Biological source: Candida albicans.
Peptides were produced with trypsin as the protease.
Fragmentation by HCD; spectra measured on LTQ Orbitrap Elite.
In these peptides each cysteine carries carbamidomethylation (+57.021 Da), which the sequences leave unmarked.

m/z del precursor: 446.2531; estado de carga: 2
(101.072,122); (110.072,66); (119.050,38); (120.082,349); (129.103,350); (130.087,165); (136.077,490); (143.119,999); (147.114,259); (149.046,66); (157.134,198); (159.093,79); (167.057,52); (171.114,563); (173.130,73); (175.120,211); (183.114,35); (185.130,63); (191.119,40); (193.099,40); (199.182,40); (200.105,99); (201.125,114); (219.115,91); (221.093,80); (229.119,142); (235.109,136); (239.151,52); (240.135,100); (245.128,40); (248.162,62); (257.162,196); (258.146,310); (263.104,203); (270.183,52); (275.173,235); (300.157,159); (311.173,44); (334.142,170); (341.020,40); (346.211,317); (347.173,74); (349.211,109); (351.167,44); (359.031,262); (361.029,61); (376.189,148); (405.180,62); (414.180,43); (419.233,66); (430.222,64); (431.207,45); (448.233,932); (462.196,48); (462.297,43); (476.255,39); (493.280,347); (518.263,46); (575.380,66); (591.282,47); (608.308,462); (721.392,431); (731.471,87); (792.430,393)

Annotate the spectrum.
147.114 is y1 +K; 275.173 is y2 +Q; 346.211 is y3 +A; 493.280 is y4 +F; 608.308 is y5 +D; 721.392 is y6 +I; 792.430 is y7 +A; 171.114 is b2 +VA; 129.103 is y1-18; 130.087 is y1-17; 257.162 is y2-18; 258.146 is y2-17; 476.255 is y4-17; 591.282 is y5-17; 143.119 is a2; 157.134 is internal AI-28; 185.130 is internal AI; 191.119 is internal FA-28; 200.105 is internal AQ; 201.125 is internal ID-28; 219.115 is internal FA; 229.119 is internal ID; 235.109 is internal DF-28; 263.104 is internal DF; 300.157 is internal AID; 334.142 is internal DFA; 347.173 is internal FAQ; 376.189 is internal IDF; 101.072 is imm(Q); 120.082 is imm(F)

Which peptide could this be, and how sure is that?
VAIDFAQK, 99%

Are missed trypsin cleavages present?
Zero missed sites.

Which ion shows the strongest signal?
That's a2 at m/z 143.119, in other words the first 2 residues (VA), charge 1+, minus CO.

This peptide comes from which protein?
Protein FMP52, mitochondrial (FMP52, Q5AP65), residues 196 to 203.